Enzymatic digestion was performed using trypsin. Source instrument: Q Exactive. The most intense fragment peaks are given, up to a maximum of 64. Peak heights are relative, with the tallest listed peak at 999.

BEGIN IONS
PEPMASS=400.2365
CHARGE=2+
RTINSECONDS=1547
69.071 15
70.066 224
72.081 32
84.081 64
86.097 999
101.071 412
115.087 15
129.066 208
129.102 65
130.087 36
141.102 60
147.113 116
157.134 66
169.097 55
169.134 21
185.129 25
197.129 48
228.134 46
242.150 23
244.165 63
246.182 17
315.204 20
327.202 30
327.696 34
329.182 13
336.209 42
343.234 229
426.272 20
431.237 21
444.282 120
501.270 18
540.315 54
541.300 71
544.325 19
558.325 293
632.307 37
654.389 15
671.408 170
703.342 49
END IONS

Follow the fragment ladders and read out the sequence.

From precursor m/z 400.2365 and charge 2+, the neutral mass comes to 798.458 Da.

From the C-terminus, the y series, with water plus one proton (19.018) as its origin:
y1 147.113: +128.095 = K
y2 246.182: +99.069 = V
y3 343.234: +97.052 = P
y4 444.282: +101.048 = T
y5 558.325: +114.043 = N
y6 671.408: +113.083 = L/I
The last y ion falls 128.06 short of MH+, which corresponds to tentatively Q, or A + G, order unknown

Take a proton (1.007) as the start and read the b series from the N-terminus:
b 129.066: +128.059 = tentatively Q, or A + G, order unknown
b 242.150: +113.084 = L/I

Result: {128.059}LNTPVK, incomplete where a mass is shown. Leu and Ile weigh the same, so both are written L.

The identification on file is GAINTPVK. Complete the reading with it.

128.059 Da is GA, whose residues add up to 128.059.
Calculated mass 798.460 Da; observed 798.458 Da.

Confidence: almost certain, 99%
Peak assignments: 86.097 Imm-L/I, 101.071 a2, 558.325 y5, 343.234 y3, 70.066 Imm-P, 129.066 b2, 671.408 y6, 444.282 y4, 147.113 y1, 541.300 y5-NH3, 157.134 int. AI-CO, 129.102 y1-H2O, 84.081 Imm-K-NH3, 540.315 y5-H2O, 197.129 int. PV, 228.134 int. IN, 336.209 y6++, 130.087 y1-NH3, 327.696 y6-NH3++, 72.081 Imm-V, 327.202 y6-H2O++, 185.129 int. AI, 242.150 b3, 169.134 int. PV-CO, 426.272 y4-H2O, 246.182 y2, 654.389 y6-NH3, 329.182 int. INT